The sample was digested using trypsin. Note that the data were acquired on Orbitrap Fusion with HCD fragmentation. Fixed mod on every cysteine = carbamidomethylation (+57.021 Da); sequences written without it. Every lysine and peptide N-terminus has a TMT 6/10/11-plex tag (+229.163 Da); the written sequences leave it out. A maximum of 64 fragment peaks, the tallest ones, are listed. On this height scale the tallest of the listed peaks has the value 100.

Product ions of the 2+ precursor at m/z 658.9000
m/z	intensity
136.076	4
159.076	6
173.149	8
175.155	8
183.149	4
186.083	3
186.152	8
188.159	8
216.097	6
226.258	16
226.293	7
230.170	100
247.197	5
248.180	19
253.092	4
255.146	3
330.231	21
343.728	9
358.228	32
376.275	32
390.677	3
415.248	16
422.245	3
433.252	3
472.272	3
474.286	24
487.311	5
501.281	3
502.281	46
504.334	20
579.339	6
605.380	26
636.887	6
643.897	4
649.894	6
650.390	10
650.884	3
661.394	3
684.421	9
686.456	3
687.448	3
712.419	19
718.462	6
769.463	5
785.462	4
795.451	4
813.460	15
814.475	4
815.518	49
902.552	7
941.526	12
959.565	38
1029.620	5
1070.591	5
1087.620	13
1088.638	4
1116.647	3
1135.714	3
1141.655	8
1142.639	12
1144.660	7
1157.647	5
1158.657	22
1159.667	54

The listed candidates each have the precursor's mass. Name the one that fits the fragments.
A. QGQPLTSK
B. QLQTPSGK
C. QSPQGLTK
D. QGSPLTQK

QGSPLTQK, option D. Count the b and y ions that match: 6 for A, 4 for B, 4 for C and 13 for D.

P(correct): 0.99
Fragment matches: tag ion (230.170), a1 (330.231), b1 (358.228), y1 (376.275), b2 (415.248), a3 (474.286), y2-NH3 (487.311), b3 (502.281), y2 (504.334), y3 (605.380), precursor-H2O(2+) (649.894), precursor-NH3(2+) (650.390), a5 (684.421), b5 (712.419), y4 (718.462), b6-H2O (795.451), b6 (813.460), y5 (815.518), y6 (902.552), b7 (941.526), y7 (959.565)